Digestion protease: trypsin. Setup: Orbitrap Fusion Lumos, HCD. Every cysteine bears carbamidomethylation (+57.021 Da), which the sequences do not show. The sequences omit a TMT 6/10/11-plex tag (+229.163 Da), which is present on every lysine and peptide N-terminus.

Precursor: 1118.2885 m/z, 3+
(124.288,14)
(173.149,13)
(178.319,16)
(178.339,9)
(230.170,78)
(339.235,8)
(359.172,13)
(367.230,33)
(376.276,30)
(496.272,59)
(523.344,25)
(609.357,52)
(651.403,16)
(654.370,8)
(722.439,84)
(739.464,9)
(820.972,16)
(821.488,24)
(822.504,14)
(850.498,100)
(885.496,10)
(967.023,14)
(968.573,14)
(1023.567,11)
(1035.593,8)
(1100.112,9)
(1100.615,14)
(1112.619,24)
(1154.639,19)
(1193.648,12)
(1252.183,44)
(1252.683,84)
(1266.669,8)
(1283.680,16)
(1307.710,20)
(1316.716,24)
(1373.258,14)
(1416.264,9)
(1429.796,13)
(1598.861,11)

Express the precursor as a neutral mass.
3351.844 Da, found by subtracting 1.00728 from the m/z and multiplying the difference by 3.

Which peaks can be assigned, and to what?
y_1 at 376.276, y_2 at 523.344, y_3 at 651.403, y_6 at 968.573, y_8 at 1154.639, y_9 at 1283.680, y_10(2+) at 820.972, y_11(2+) at 885.496, y_12(2+) at 967.023, y_13(2+) at 1023.567, y_17(2+) at 1252.183, b_1 at 367.230, b_2 at 496.272, b_3 at 609.357, b_4 at 722.439, b_5 at 850.498, b_9(2+) at 654.370, b_13(2+) at 1035.593, b_14(2+) at 1100.112, b_17(2+) at 1266.669, a_1 at 339.235, a_5 at 822.504, precursor-NH3(3+) at 1112.619, int. PFN at 359.172, whole tag at 230.170, b_14(2+)+i at 1100.615, y_17(2+)+i at 1252.683

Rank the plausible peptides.
HELLQPFNVLYEKEGEFVAQFK (confident, 99%)

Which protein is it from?
Proliferation-associated protein 2G4 (PA2G4, Q9UQ80), residues 299 to 320.